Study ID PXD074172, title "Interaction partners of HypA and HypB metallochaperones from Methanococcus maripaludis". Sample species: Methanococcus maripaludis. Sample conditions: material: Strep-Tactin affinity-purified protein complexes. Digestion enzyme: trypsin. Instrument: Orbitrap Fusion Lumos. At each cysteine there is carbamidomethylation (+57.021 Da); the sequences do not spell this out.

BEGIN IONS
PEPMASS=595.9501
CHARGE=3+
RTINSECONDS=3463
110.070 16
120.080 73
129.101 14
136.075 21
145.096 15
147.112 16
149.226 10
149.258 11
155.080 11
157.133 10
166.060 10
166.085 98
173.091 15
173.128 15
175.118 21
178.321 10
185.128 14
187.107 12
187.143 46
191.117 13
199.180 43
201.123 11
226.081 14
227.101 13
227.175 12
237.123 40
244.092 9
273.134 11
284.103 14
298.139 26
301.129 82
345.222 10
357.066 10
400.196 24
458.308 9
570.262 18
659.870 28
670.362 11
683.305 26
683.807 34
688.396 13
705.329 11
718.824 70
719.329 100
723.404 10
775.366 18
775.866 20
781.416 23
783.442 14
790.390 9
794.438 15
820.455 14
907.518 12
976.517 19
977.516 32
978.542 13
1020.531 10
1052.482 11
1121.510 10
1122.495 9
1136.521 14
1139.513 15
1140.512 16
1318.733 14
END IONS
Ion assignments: y(1) 166.085, y(2) 237.123, b(2) 301.129, b(3) 400.196, b(9) 1052.482, b(10) 1139.513, b(10)++ 570.262, b(12)++ 683.305, b(13)++ 718.824, b(14)++ 775.366, a(2) 273.134, PEA internal 298.139, imm H 110.070, imm F 120.080, imm Y 136.075, b(12)++ isotope 683.807, b(13)++ isotope 719.329, b(14)++ isotope 775.866, b(10) isotope 1140.512
First choice: YHVGSELHESPEALAF (prob. 99%)
PTMs: none | Precursor mass error: -4.8 ppm | Bonds covered: 8 of 15 | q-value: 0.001 | Specificity: one end was not made by the enzyme | Residues the ladder does not order: Y1-H2, G4-E9, P11-E12